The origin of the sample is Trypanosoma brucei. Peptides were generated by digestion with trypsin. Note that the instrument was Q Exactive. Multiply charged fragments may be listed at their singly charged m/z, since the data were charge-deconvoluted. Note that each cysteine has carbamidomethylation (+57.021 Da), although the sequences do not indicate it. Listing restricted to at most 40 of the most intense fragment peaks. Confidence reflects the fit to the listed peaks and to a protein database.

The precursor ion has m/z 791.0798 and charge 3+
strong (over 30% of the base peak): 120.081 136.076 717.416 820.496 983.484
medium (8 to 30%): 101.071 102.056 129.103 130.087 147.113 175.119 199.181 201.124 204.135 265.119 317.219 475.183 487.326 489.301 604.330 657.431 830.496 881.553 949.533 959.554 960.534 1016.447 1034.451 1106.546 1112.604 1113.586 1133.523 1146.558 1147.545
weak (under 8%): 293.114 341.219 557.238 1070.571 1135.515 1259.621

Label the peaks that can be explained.
136.076 (imm. Y); 120.081 (imm. F); 820.496 (y(8)); 983.484 (b(9)); 949.533 (y(9)); 129.103 (y(1)-18); 657.431 (y(7)); 1112.604 (y(10)); 487.326 (y(5)); 147.113 (y(1)); 1146.558 (b(10)); 204.135 (y(2)); 317.219 (y(3)); 265.119 (int. YE-28); 201.124 (int. VT); 130.087 (y(1)-17); 102.056 (imm. E); 293.114 (int. YE); 341.219 (int. GLGL)

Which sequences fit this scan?
#1 KVTSTFFGDYLYEYGLGLLGK (confidence 99%)

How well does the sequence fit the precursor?
Expected m/z 791.0789; deviation +1.2 ppm.

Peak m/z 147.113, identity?
That's y(1) at m/z 147.113, in other words the last residue (K), charge 1+.

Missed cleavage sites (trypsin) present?
1 missed: after K1.